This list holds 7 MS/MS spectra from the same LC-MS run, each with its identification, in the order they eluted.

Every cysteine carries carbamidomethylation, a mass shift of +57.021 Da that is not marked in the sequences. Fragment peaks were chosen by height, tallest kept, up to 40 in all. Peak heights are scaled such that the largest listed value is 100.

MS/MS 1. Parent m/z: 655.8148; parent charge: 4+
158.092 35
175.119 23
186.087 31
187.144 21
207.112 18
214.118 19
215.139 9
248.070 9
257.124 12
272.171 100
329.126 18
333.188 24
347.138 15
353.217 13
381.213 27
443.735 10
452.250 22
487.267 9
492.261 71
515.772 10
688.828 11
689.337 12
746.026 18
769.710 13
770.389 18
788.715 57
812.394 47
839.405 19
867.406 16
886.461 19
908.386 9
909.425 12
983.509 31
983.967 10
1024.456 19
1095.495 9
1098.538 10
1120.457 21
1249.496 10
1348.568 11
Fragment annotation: 175.12: y1, 333.19: y3, 515.77: y10^2+, 688.83: y14^2+, 746.03: y22^3+, 769.71: y23^3+, 788.72: y24^3+, 812.39: y25^3+, 186.09: b2, 257.12: b3, 158.09: a2
Ranked matches: {"NAAGAGGRPESLYSGSDRNAGAIDASR": "highly likely"}

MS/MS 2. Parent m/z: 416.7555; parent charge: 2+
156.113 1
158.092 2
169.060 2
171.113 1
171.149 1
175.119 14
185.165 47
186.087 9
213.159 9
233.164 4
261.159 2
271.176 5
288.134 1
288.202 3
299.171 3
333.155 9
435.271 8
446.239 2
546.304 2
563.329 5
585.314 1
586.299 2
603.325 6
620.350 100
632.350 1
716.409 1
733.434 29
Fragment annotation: 175.12: y1, 288.20: y2, 435.27: y3, 563.33: y4, 620.35: y5, 733.43: y6, 213.16: b2, 158.09: y1-NH3, 271.18: y2-NH3, 546.30: y4-NH3, 603.33: y5-NH3, 716.41: y6-NH3, 185.17: a2, 171.11: int(LG), 186.09: int(GQ), 233.16: int(FI-CO), 261.16: int(FI), 299.17: int(LGQ), 333.16: int(GQF), 446.24: int(LGQF)
Ranked matches: {"VLGQFIR": "almost certain"}

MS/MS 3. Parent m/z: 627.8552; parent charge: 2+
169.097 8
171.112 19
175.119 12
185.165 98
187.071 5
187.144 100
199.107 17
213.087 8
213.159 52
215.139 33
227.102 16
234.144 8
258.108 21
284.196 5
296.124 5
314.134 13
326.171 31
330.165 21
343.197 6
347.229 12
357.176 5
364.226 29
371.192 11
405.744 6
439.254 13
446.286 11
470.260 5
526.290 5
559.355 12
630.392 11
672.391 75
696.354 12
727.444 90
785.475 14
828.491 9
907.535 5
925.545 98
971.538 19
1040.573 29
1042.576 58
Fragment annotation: 175.12: y1, 559.36: y5, 630.39: y6, 727.44: y7, 364.23: y7^2+, 828.49: y8, 925.55: y9, 1040.57: y10, 215.14: b2, 330.17: b3, 696.35: b7, 405.74: y8-H2O^2+, 907.54: y9-H2O, 187.14: a2, 169.10: int(PA), 171.11: int(PT-CO), 199.11: int(PT), 213.09: int(DP), 296.12: int(DPT-H2O), 314.13: int(DPT), 326.17: int(LDP), 343.20: int(ALSA)
Ranked matches: {"TLDPTPALSALR": "almost certain"}
Likely also present: IVAGEIPEVLSK [z=2] - 213.16: b2, 234.14: y2, 284.20: b3, 347.23: y3, 470.26: b5, 672.39: y6, 785.48: y7, 971.54: y9, 1042.58: y10

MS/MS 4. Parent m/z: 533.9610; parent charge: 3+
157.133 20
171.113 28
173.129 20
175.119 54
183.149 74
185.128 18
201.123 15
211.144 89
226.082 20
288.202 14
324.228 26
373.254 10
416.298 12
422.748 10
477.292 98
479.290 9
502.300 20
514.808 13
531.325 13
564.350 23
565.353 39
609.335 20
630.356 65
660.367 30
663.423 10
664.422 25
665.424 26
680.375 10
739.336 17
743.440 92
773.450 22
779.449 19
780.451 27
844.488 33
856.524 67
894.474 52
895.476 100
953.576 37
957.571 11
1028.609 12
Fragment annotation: 175.12: y1, 288.20: y2, 416.30: y3, 531.33: y4, 660.37: y5, 773.45: y6, 844.49: y7, 422.75: y7^2+, 957.57: y8, 479.29: y8^2+, 1028.61: y9, 514.81: y9^2+, 226.08: b2-H2O
Ranked matches: {"ENQSIALAIEDKIR": "almost certain"}
Likely also present: IPLIQEVVR [z=2] - 211.14: b2, 324.23: b3, 373.25: y3, 502.30: y4, 630.36: y5, 743.44: y6, 856.52: y7, 953.58: y8

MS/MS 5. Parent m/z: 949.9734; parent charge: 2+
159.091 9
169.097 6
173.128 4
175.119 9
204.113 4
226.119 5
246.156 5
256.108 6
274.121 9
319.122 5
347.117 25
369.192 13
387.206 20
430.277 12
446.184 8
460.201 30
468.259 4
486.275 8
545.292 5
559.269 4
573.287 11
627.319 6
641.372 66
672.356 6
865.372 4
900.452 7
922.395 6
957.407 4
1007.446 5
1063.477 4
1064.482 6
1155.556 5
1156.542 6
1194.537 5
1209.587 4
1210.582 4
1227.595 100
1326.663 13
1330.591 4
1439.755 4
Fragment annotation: 175.12: y1, 246.16: y2, 641.37: y6, 900.45: y9, 1227.60: y12, 1326.66: y13, 1439.76: y14, 347.12: b2, 460.20: b3, 573.29: b4, 672.36: b5, 1209.59: y12-H2O, 319.12: a2, 545.29: a4, 226.12: int(PQ), 274.12: int(CL), 387.21: int(CLL), 486.28: int(CLLV), 159.09: Imm-W, 1210.58: y12-H2O M+1
Ranked matches: {"WCLLVPTEGSDPQAVAR": "almost certain"}

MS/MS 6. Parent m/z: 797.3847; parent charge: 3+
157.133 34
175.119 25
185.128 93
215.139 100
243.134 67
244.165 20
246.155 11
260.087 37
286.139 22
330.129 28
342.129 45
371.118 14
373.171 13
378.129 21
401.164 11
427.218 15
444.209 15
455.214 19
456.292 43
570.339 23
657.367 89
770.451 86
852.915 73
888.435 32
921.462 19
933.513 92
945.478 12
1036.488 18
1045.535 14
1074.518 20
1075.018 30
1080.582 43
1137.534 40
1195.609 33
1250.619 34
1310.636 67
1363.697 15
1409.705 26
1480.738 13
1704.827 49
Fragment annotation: 244.17: y2, 921.46: y7, 1036.49: y8, 1137.53: y9, 1250.62: y10, 1363.70: y11, 1704.83: y14, 852.92: y14^2+, 888.44: y15^2+, 1074.52: y19^2+, 243.13: b2, 215.14: a2, 260.09: int(SGD), 286.14: int(GDL), 342.13: int(PED), 373.17: int(SGDL), 455.21: int(PEDI), 1075.02: y19^2+ M+1
Ranked matches: {"IESGDLAPEDILTDENMRFPK": "highly likely"}
Likely also present: IAVDDFYLSNPIAR [z=2] - 175.12: y1, 185.13: b2, 246.16: y2, 456.29: y4, 570.34: y5, 657.37: y6, 770.45: y7, 933.51: y8, 1080.58: y9, 1195.61: y10, 1310.64: y11, 1409.71: y12, 1480.74: y13

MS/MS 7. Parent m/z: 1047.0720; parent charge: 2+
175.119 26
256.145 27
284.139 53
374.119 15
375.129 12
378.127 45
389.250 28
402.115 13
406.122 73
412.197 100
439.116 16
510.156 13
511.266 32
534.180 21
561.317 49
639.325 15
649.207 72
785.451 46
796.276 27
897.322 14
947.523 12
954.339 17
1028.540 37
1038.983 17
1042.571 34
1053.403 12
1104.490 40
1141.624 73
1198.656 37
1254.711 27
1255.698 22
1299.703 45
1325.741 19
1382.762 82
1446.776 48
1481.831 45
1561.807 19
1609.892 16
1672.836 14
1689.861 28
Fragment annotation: 175.12: y1, 389.25: y3, 785.45: y7, 1028.54: y9, 1141.62: y10, 1254.71: y11, 1325.74: y12, 1382.76: y13, 1481.83: y14, 1609.89: y15, 412.20: int(PWQ), 511.27: int(VPWQ), 639.33: int(PWQVGA)
Ranked matches: {"TVPWQVGAILNEPLADTLR": "almost certain"}

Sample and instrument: The study's record names Alteromonas macleodii and Ruegeria pomeroyi DSS-3. Conditions of this sample: strain: DSS-3; material: cells; medium: acetate. Digestion of the proteins employed trypsin. MS instrument: Orbitrap Fusion.